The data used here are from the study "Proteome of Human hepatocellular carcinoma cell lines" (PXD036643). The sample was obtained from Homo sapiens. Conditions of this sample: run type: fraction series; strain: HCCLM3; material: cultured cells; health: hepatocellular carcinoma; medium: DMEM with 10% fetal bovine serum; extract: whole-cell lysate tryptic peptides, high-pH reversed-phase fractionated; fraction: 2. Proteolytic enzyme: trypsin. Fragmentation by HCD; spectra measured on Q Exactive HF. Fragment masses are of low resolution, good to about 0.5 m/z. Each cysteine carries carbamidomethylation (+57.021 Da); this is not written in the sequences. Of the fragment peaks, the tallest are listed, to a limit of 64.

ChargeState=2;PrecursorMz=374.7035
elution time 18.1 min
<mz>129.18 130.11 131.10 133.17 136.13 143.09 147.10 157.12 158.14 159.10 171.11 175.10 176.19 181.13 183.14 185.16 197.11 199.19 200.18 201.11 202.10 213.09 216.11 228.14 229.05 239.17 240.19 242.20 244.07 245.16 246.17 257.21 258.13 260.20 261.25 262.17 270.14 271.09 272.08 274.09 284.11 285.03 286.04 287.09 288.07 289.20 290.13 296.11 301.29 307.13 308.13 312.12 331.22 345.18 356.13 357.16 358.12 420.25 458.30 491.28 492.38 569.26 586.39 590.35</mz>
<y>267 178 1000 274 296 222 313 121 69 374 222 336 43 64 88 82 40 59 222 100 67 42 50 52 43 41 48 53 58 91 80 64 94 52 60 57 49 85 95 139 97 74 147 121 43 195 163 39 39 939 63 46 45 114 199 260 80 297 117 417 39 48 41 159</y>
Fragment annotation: 147.10 -> y1 +K | 307.13 -> y2 +C | 420.25 -> y3 +L | 491.28 -> y4 +A | 590.35 -> y5 +V | 159.10 -> b2 +SA | 258.13 -> b3 +V | 129.18 -> y1-H2O | 289.20 -> y2-H2O | 240.19 -> b3-H2O | 131.10 -> a2 | 492.38 -> y4 13C
Best candidate: SAVALCK
Est. probability: 99%
Error: -3.3 ppm | Matched intensity: 44% | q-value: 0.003 | Source protein: Ubiquitin carboxyl-terminal hydrolase isozyme L1 (UCHL1, P09936) | Organism: Homo sapiens | Observed mass: 747.392 Da | Peptide ends: one end was not made by the enzyme